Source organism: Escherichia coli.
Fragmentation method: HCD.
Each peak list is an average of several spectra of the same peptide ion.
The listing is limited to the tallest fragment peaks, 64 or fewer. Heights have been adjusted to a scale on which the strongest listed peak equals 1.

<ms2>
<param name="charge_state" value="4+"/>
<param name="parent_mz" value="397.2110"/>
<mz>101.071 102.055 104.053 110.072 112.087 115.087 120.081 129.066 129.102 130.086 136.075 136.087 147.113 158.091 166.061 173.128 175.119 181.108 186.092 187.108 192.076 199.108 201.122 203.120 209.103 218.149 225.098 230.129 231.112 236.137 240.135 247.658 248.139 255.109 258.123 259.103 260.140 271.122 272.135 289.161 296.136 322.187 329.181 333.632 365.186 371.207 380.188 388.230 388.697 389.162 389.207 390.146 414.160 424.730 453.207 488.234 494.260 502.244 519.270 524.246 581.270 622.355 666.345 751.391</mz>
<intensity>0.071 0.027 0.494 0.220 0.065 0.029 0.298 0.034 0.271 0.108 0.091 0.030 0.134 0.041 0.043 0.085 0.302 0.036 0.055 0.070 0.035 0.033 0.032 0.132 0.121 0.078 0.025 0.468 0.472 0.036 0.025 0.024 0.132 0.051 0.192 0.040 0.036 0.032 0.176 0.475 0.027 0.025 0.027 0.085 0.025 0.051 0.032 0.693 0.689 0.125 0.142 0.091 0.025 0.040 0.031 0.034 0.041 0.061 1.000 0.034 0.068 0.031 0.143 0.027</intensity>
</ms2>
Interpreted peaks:
y1: 147.113
y2: 218.149
y4: 494.260
y5: 622.355
y6: 751.391
y7++: 424.730
b3: 322.187
y1-H2O: 129.102
y1-NH3: 130.086
y2-NH3: 201.122
y3-H2O: 329.181
E immonium: 102.055
H immonium: 110.072
F immonium: 120.081
Possible sequences:
  IAHSIDTPEKFEAK 90%
Molecular formula: C71H112N18O23; Intensity explained: 16%; Protein: Cytochrome c-type protein TorC (torC, P33226); Position in protein: 105-118; Protein's organism: Escherichia coli